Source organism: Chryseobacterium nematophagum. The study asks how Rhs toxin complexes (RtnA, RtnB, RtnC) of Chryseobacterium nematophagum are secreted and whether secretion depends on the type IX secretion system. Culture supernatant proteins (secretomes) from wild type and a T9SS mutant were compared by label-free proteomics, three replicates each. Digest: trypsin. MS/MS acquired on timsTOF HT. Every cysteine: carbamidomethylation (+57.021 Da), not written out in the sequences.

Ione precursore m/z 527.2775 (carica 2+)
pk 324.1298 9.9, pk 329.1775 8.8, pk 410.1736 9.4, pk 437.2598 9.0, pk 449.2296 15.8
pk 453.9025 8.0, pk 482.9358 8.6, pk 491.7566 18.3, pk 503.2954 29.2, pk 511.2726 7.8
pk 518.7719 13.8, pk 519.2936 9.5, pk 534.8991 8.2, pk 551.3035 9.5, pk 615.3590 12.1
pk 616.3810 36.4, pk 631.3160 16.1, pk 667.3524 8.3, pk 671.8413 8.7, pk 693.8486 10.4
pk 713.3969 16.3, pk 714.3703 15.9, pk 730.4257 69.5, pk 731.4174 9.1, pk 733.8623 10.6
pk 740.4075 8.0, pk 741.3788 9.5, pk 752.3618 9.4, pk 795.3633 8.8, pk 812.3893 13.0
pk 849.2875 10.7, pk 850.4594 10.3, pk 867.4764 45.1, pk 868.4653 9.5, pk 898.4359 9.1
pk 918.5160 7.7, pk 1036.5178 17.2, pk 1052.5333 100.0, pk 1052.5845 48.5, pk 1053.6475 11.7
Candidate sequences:
1. ADHNLTLNR (prob. 99%)
Monoisotopic mass: 1052.5363 Da | Bonds covered: 5 of 8 | Order taken from the database: T6-R9
Marked peaks: 324.1298 b3; 491.7566 y8^2+; 503.2954 y4; 518.7719 parent-NH3^2+; 616.3810 y5; 713.3969 y6-NH3; 730.4257 y6; 850.4594 y7-NH3; 867.4764 y7